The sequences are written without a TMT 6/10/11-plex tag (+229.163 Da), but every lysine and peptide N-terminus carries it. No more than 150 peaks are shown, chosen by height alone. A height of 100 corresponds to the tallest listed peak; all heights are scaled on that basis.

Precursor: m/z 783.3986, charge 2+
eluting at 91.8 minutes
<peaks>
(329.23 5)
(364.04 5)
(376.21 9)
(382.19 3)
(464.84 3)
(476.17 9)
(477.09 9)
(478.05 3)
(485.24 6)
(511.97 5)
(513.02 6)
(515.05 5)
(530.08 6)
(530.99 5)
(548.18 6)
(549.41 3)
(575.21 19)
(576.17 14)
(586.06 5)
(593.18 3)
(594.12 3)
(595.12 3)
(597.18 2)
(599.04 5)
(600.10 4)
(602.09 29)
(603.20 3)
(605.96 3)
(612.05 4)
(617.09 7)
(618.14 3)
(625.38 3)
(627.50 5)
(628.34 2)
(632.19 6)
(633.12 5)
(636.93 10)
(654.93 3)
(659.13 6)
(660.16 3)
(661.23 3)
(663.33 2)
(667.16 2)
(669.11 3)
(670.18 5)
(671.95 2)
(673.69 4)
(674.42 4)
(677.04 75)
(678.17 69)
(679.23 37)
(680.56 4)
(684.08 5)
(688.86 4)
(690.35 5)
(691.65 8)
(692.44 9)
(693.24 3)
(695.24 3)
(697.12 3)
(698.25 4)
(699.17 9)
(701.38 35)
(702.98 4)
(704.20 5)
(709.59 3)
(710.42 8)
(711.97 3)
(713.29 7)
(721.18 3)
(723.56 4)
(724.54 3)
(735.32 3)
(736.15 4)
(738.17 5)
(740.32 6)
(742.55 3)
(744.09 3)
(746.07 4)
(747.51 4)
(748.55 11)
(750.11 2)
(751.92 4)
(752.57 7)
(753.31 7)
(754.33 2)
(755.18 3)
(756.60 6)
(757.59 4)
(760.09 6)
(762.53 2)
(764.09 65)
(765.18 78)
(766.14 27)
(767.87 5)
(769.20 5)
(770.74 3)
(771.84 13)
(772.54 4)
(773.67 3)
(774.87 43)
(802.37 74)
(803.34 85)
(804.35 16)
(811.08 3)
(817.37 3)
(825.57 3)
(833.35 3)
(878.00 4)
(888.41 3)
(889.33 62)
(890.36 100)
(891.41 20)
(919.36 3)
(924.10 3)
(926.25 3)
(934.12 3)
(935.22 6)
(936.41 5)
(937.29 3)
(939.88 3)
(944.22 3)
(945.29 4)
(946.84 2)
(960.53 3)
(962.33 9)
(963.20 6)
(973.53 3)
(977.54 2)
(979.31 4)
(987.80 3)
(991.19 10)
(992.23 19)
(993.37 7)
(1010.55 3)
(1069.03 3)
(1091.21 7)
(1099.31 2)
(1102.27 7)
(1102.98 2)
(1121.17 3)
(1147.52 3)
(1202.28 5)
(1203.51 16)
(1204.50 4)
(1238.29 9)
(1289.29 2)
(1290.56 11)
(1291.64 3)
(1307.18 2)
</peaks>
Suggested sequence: VFVGGLSPDTSEE
Reliability: 0.95
Competing matches: none close
Modifications: only the fixed ones
Share of listed intensity explained: 23%
Bonds covered: 6 of 12
Observed mass: 1564.783 Da
Cleavage: one end was not made by the enzyme
Residues the ladder does not order: V1-F2, G5-L6, P8-T10, S11-E13
Ions assigned: 364.04 y3, 476.17 b2, 575.21 b3, 632.19 b4, 661.23 a5, 677.04 y6, 746.07 y7-H2O, 764.09 y7, 802.37 b6, 889.33 b7, 991.19 y10

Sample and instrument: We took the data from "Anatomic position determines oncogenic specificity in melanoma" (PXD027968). The origin of the sample is Homo sapiens. Proteins were digested with trypsin. Note that the data were acquired on Orbitrap Fusion Lumos with CID fragmentation. The fragment scans are low resolution (about ±0.5 m/z).